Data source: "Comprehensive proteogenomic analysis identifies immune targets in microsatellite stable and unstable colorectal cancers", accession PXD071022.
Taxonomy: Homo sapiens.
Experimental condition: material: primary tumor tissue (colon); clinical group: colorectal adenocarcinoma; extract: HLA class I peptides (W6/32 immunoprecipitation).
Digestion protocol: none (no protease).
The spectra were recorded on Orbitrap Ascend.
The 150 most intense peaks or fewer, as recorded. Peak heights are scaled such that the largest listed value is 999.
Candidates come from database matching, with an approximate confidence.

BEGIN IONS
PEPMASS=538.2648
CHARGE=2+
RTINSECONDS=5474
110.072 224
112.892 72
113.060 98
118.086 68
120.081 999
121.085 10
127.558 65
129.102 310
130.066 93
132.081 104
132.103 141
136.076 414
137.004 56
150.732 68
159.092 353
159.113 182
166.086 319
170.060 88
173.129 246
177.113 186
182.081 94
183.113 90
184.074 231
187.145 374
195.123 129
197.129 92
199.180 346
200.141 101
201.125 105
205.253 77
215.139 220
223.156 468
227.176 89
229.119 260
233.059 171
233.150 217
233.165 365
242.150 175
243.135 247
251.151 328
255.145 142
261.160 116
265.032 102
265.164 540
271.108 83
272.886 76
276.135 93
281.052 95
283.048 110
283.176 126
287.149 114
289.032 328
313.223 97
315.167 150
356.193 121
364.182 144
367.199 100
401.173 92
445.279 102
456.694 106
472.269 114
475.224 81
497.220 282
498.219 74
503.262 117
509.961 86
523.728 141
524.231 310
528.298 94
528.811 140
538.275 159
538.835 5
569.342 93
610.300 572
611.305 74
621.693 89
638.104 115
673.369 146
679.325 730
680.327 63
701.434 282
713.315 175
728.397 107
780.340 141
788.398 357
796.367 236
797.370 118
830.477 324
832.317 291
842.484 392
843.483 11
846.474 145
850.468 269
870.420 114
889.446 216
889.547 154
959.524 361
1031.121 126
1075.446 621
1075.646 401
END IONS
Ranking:
1) WTDGLFTHV [highly likely]
Molecular formula: C51H70N12O14; Calculated monoisotopic mass: 1074.5134 Da; Precursor mass error: +1.5 ppm; Bond coverage: 7 of 8; Protein match: Cytoplasmic dynein 1 heavy chain 1 (DYNC1H1, Q14204); Residues: 2275-2283; Observed mass: 1074.515 Da; Order not fixed by the main ion series: G4-L5
What each peak is: 118.086 y1 +V | 255.145 y2 +H | 356.193 y3 +T | 503.262 y4 +F | 673.369 y6 +GL | 788.398 y7 +D | 889.446 y8 +T | 110.072 immonium H | 120.081 immonium F | 159.092 immonium W | 121.085 immonium F isotope